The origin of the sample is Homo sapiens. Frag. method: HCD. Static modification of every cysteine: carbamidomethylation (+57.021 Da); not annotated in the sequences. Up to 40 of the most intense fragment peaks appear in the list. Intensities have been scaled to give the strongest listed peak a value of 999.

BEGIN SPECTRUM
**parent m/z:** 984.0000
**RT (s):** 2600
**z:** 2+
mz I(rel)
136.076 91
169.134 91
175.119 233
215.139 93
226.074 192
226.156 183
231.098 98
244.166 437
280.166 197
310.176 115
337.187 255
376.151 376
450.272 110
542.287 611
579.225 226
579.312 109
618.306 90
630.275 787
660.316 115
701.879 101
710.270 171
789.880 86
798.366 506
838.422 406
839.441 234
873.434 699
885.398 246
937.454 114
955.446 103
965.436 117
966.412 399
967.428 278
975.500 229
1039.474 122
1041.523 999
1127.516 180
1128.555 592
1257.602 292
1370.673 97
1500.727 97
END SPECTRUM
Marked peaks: y_2 +PK = 244.166; y_6 = 618.306; y_9 +PGT = 873.434; y_11 +PA = 1041.523; y_12 +S = 1128.555; y_13 +E = 1257.602; y_14 +L = 1370.673; b_8 = 839.441; b_4-H2O = 337.187; b_5-H2O = 450.272; b_6-H2O = 579.312; a_3 = 226.156; precursor-NH3(2+) = 975.500; internal-TI = 215.139
Best candidate: GPVTIELESPAPGTATSDPK
Chance of being right: 90%
Modified residues: none
Calculated monoisotopic mass: 1965.9895 Da
Mass error: -2.1 ppm
Matched intensity: 42%
Bond coverage: 7 of 19
Stretches of unproven order: G1-E6, P10-A11, P12-T14, A15-D18, P19-K20